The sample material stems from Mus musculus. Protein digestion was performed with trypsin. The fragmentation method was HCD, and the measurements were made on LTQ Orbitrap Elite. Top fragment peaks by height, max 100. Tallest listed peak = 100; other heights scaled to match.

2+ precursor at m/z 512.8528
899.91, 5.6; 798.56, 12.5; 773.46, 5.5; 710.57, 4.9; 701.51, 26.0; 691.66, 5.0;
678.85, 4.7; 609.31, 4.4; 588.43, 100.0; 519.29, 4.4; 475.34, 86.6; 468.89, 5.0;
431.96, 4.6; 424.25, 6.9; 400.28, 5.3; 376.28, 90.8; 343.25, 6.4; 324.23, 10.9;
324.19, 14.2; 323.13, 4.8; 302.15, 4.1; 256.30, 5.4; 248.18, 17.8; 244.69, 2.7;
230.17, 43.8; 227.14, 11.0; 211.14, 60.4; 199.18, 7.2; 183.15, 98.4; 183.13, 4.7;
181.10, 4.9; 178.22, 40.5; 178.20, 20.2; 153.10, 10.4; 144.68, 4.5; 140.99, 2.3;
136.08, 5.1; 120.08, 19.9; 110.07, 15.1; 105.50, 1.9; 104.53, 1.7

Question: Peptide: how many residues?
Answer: Residues: 7.

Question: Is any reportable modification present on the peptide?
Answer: Yes, the peptide has acetylation on the N-terminus and a TMT 6/10/11-plex tag on K7.

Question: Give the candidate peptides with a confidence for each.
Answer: [Acetyl]-ALPIIVK[TMT6plex], high, 99%

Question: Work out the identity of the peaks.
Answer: 588.43 (y(3)), 183.15 (int(LP-CO)), 376.28 (y(1)), 475.34 (y(2)), 211.14 (int(LP)), 230.17 (whole tag), 701.51 (y(4)), 324.19 (b(3)), 798.56 (y(5)), 227.14 (b(2)), 324.23 (int(LPI))